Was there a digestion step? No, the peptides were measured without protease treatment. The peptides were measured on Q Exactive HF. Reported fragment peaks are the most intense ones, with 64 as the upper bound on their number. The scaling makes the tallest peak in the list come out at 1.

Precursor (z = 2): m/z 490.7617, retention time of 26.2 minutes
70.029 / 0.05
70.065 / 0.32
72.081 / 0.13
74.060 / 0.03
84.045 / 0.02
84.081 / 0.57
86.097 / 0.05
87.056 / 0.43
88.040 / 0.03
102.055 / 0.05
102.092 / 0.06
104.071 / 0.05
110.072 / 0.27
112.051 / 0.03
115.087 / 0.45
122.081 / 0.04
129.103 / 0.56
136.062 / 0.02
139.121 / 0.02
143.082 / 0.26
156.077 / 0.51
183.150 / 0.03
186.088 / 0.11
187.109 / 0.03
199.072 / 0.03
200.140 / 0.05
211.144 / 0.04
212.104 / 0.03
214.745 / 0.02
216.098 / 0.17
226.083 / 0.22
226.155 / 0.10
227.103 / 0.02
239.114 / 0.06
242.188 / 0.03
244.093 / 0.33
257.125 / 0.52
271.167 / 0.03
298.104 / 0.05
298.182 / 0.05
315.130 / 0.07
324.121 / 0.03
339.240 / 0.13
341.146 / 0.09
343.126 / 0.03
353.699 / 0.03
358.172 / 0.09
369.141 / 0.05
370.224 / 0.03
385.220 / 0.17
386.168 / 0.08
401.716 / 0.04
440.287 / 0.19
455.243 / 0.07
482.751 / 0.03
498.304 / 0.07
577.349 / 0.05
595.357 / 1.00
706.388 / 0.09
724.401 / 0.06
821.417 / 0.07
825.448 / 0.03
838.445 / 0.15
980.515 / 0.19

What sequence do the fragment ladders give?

The precursor sits at m/z 490.7617 with charge 2+, so the neutral mass is 979.509 Da.

For the y series, read from the C-terminus and start from water plus a proton (19.018):
y1 156.077: +137.059 = H
y3 385.220: +229.143 = maybe K + T; order not shown
y4 498.304: +113.084 = L/I
y5 595.357: +97.053 = P
y7 838.445: +243.088 = maybe D + Q, or E + N, or G + W; order not shown
From the last y ion to the whole peptide (MH+): 142.07 = a mass that would fit A + A

b ladder, read from the N-terminal end, beginning with a proton (1.007):
b2 143.082: +142.075 = a mass that would fit A + A
b3 257.125: +114.043 = N
b4 386.168: +129.043 = E
b? 724.401: +338.233 = a gap of unknown composition
b? 825.448: +101.047 = T
Gap between the last b ion and the whole peptide (MH+, less water): 137.06 = H

Joining the ladders at b 724.401 and y 385.220: 128.10 = K

Together the steps give (142.075 Da)NEPLKTH, with each open stretch written as its mass. L = Leu or Ile.

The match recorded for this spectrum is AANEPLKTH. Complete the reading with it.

142.075: AA, 142.074 by calculation
The whole peptide comes to 979.509 Da, against 979.509 measured.

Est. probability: 0.99
Peaks accounted for:
immonium P	70.065
immonium T	74.060
immonium E-H2O	84.045
immonium K-NH3	84.081
immonium L/I	86.097
immonium N	87.056
immonium E	102.055
immonium H	110.072
a2	115.087
b2	143.082
y1	156.077
int(PL-CO)	183.150
int(AN)	186.088
int(PL)	211.144
int(NE-CO)	216.098
int(NE-H2O)	226.083
int(EP)	227.103
b3-H2O	239.114
int(LK)	242.188
int(NE)	244.093
b3	257.125
y5^2	298.182
int(ANE)	315.130
int(PLK)	339.240
int(NEP)	341.146
b7-H2O^2	353.699
a4	358.172
b4-NH3	369.141
y3	385.220
b4	386.168
int(PLKT)	440.287
y8^2	455.243
y4	498.304
y5-H2O	577.349
y5	595.357
b7-H2O	706.388
b7	724.401
y7-NH3	821.417
b8	825.448
y7	838.445
prec	980.515